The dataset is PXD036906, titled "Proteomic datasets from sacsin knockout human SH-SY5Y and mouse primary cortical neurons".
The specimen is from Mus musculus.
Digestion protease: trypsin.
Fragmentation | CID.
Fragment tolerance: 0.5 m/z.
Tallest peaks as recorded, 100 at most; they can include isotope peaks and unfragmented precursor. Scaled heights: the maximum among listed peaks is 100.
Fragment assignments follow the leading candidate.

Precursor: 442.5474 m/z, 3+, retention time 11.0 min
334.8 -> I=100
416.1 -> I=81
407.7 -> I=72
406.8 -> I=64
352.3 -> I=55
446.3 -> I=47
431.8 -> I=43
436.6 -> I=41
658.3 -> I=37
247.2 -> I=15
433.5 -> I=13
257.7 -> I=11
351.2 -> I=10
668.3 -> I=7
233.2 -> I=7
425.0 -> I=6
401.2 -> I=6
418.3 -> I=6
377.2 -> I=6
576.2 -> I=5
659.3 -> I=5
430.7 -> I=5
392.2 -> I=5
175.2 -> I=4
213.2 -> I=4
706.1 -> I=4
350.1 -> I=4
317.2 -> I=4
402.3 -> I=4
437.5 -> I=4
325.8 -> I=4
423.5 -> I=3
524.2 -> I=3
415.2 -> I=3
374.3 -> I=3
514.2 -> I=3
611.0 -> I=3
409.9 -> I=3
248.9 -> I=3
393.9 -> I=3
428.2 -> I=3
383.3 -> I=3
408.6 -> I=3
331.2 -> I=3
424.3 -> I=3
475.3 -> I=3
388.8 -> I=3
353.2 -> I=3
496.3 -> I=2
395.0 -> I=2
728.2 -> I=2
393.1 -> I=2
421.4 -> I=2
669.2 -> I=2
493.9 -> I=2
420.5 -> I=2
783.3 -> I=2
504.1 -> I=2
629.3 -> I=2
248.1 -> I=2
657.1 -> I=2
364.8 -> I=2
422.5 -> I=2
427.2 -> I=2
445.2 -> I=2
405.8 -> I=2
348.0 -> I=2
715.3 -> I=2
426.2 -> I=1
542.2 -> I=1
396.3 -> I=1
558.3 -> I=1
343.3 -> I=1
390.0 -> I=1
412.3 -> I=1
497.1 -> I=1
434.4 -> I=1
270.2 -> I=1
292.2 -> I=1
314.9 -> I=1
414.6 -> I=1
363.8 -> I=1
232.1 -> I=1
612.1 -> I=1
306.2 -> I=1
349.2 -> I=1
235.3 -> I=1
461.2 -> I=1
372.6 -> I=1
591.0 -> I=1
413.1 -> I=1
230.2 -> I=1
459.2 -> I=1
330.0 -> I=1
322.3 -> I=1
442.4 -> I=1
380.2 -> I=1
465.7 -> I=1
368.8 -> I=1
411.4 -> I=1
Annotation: y6++ at 334.8; b6++ at 406.8; b2+ at 446.3; p-H2O+++ at 436.6; b4+ at 658.3; y4++ at 257.7; y6+ at 668.3; a2+ at 418.3; y3+ at 377.2; b4+ iso1 at 659.3; y1+ at 175.2; y4+ at 514.2; b1+ at 331.2; y6+ iso1 at 669.2; y7+ at 783.3
Peptide: (tmt)-TDPDGPHSDR - 99%
Mods: a TMT 6/10/11-plex tag on the N-terminus
Molecular formula: C51[13C]4H85N16[15N]O21
Theoretical neutral mass: 1324.6210 Da
Precursor error: -0.5 ppm
Share of listed intensity explained: 42%
Observed mass: 1324.620 Da
Residues the ladder does not order: G5-P6, S8-D9